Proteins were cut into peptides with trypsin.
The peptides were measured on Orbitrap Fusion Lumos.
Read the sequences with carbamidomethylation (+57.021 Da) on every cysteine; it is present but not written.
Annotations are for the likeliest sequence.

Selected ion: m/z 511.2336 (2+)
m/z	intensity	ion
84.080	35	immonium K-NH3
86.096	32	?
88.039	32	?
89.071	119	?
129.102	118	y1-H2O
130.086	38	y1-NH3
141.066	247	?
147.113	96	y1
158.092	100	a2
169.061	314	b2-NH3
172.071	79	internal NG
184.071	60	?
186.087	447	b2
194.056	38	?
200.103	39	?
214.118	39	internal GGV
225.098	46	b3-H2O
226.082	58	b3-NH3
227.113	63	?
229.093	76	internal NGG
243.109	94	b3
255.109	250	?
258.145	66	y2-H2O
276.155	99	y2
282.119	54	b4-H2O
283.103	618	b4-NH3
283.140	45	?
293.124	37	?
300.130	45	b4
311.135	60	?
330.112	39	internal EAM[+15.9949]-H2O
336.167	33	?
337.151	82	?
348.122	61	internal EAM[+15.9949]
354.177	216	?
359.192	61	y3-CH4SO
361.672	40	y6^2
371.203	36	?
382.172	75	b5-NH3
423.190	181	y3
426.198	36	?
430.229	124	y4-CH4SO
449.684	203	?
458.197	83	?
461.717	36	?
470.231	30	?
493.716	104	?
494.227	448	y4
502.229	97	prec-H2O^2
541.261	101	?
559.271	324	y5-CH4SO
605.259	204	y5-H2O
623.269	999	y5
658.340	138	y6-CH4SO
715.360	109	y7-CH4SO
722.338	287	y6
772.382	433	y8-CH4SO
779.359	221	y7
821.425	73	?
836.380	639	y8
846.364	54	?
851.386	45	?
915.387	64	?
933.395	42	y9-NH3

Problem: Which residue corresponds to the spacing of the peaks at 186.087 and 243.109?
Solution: Gap: 57.022 | Match: glycine (G) | Residue mass: 57.021

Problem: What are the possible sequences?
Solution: ANGGVEAM[+15.9949]EK, very high

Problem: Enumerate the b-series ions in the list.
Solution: b2, b3 and b4.

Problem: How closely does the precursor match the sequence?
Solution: The mass error is -1.9 ppm, as the calculated m/z is 511.2346.

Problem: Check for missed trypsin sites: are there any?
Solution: No.